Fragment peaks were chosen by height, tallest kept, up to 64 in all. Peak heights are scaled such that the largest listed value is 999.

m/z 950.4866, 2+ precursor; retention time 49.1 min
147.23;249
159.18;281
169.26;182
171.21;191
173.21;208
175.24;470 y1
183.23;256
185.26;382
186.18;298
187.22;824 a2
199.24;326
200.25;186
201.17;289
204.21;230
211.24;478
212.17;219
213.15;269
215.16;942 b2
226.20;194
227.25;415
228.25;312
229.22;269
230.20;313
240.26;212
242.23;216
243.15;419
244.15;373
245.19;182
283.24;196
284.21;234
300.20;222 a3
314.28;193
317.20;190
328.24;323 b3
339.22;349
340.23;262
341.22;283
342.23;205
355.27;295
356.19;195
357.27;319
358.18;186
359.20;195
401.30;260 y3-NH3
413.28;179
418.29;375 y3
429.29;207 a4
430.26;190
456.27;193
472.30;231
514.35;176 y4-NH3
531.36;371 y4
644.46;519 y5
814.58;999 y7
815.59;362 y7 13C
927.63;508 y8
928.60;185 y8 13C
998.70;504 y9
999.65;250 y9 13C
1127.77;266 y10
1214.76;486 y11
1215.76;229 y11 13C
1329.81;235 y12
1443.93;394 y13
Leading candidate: DVLENDSEALGLLINER
Match probability: 99%
PTMs: none
Calculated monoisotopic mass: 1898.9585 Da
Mass error: +0.1 ppm
Matched intensity: 46%
Backbone bonds with an ion: 13 of 16
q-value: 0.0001
Measured neutral mass: 1898.959 Da
Order not fixed by the main ion series: D1-V2, G11-L12, N15-E16

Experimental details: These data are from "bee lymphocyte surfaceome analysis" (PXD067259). Sampled organism(s): Apis mellifera. The sample: material: hemocytes; extract: cell-surface tryptic shaving peptides. The protein sample was treated with trypsin for digestion. Recorded with HCD fragmentation (instrument: Orbitrap Exploris 240). Fragment m/z values are accurate only to about 0.5.